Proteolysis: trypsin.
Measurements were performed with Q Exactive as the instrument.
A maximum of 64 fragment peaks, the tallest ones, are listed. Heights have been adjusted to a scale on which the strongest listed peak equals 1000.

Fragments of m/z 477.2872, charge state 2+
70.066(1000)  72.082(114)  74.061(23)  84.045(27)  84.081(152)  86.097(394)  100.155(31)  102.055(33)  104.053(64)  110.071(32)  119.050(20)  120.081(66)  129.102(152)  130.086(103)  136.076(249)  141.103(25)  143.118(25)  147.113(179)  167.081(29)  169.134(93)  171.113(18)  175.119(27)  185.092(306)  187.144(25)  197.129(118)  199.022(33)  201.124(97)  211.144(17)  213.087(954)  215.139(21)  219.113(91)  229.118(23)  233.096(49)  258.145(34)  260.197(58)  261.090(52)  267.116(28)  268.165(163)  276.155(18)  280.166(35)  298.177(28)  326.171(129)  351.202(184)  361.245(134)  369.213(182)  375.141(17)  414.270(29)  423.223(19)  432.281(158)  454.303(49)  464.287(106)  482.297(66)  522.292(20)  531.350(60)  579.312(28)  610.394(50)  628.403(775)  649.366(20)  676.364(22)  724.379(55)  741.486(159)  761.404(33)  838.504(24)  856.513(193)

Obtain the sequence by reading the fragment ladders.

Precursor m/z = 477.2872, charge = 2+, neutral mass = 952.560 Da.

Start at 19.018 (water plus a proton) and follow the y series from the C-terminus:
y1 147.113: +128.095 = K
y2 260.197: +113.084 = L/I
y3 361.245: +101.048 = T
y4 432.281: +71.036 = A
y5 531.350: +99.069 = V
y6 628.403: +97.053 = P
y7 741.486: +113.083 = L/I
y8 856.513: +115.027 = D
Subtract the last y ion from the whole peptide (MH+): 97.05 = P

From the N-terminus, the b series, with one proton (1.007) as its origin:
b2 213.087: +212.080 = a mass that would fit D + P
b3 326.171: +113.084 = L/I
b4 423.223: +97.052 = P
b5 522.292: +99.069 = V

Spectrum assigned to PDLPVATLK (calc. 952.559 Da). The steps do not tell L from I, so the letters chosen there are not shown by the ladders.

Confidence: 0.99
Fragment matches: 70.066 (imm. P) | 72.082 (imm. V) | 74.061 (imm. T) | 84.081 (imm. K-NH3) | 86.097 (imm. L/I) | 129.102 (y1-H2O) | 130.086 (y1-NH3) | 143.118 (int. VA-CO) | 147.113 (y1) | 169.134 (int. PV-CO) | 171.113 (int. VA) | 185.092 (a2) | 187.144 (int. TL-CO) | 197.129 (int. PV) | 201.124 (int. DL-CO) | 211.144 (int. LP) | 213.087 (b2) | 215.139 (int. TL) | 229.118 (int. DL) | 260.197 (y2) | 268.165 (int. PVA) | 298.177 (a3) | 326.171 (b3) | 361.245 (y3) | 369.213 (int. PVAT) | 414.270 (y4-H2O) | 423.223 (b4) | 432.281 (y4) | 482.297 (int. PVATL) | 522.292 (b5) | 531.350 (y5) | 610.394 (y6-H2O) | 628.403 (y6) | 676.364 (b7-H2O) | 741.486 (y7) | 838.504 (y8-H2O) | 856.513 (y8)